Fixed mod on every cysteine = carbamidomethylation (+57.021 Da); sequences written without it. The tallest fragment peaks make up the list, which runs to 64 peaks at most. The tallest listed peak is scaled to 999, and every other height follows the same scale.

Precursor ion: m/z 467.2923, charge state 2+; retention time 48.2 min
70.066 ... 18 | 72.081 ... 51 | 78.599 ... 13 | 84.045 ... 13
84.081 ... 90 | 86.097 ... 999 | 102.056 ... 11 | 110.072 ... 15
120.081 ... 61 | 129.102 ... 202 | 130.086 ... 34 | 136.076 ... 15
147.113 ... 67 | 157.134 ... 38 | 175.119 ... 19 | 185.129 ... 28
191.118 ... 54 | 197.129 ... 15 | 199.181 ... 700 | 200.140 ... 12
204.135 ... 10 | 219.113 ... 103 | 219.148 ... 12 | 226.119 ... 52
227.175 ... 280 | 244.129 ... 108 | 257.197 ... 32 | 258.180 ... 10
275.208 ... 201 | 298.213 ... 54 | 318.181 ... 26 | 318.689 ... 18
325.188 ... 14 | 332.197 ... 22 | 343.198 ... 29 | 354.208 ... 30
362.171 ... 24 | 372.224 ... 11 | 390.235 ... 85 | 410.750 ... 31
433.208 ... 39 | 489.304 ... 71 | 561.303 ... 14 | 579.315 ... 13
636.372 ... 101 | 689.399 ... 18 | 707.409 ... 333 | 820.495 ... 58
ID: LLAFVDKK
Conf.: almost certain
Other possibilities: none
Molecular formula: C45H76N10O11
Calculated monoisotopic mass: 932.5695 Da
Matched intensity: 94%
Bond coverage: 7 of 7
Observed mass: 932.570 Da
Residues whose order the peaks leave open: none
Fragment assignments: 72.081 = imm V | 84.081 = imm K-NH3 | 86.097 = imm L/I | 120.081 = imm F | 129.102 = y1-H2O | 130.086 = y1-NH3 | 147.113 = y1 | 157.134 = int(LA-CO) | 185.129 = int(LA) | 191.118 = int(AF-CO) | 199.181 = a2 | 219.113 = int(AF) | 227.175 = b2 | 244.129 = int(DK) | 257.197 = y2-H2O | 258.180 = y2-NH3 | 275.208 = y2 | 298.213 = b3 | 318.181 = int(AFV) | 318.689 = y5++ | 332.197 = int(LAF) | 343.198 = int(VDK) | 354.208 = y6++ | 362.171 = int(FVD) | 372.224 = y3-H2O | 390.235 = y3 | 410.750 = y7++ | 433.208 = int(AFVD) | 489.304 = y4 | 636.372 = y5 | 689.399 = y6-H2O | 707.409 = y6 | 820.495 = y7

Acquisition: The sample was taken from Segatella baroniae B14. Conditions of this sample: strain: B14; material: cells; medium: M2-B. Protease used: trypsin. Mass spectrometer Q Exactive HF, fragmentation HCD.